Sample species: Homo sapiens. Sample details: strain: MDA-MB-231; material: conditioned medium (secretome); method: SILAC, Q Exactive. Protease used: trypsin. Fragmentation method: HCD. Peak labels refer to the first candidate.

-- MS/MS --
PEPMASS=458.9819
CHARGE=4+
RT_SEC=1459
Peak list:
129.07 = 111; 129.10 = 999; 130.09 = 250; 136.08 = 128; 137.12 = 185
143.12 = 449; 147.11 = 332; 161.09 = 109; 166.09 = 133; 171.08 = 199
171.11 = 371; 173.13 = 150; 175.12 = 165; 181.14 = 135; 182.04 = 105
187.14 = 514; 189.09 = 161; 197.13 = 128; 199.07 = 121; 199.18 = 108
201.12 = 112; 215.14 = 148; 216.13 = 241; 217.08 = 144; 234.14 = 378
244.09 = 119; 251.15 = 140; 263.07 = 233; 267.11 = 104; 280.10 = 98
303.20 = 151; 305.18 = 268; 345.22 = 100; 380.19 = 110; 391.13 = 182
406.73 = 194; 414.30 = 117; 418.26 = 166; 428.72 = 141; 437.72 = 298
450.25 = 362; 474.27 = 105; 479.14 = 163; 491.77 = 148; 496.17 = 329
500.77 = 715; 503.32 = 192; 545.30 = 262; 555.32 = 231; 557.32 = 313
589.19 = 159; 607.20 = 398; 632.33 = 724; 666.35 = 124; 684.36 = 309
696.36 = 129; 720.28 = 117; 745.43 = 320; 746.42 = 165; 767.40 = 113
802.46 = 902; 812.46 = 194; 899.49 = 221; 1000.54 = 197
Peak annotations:
147.11  y1+ +K
234.14  y2+ +S
305.18  y3+ +A
418.26  y4+ +L
555.32  y5+ +H
684.36  y6+ +E
812.46  y7+ +K
406.73  y7++
899.49  y8+ +S
450.25  y8++
1000.54  y9+ +T
500.77  y9++
557.32  y10++ +I
217.08  b2+ +TD
479.14  b4+ +M(+15.99)D
607.20  b5+ +Q
720.28  b6+ +I
129.10  y1-H2O+
130.09  y1-NH3+
216.13  y2-H2O+
201.12  y4-NH3++
666.35  y6-H2O+
491.77  y9-H2O++
199.07  b2-H2O+
589.19  b5-H2O+
189.09  a2+
380.19  EHL internal
391.13  M(+15.99)DQ internal
Shortlist:
1. TDM(+15.99)DQIITSKEHLASK: secure, 99%
PTMs: oxidation on M3
Calculated monoisotopic mass: 1831.8986 Da
Intensity explained: 48%
Bonds covered: 13 of 15
Taxon: Homo sapiens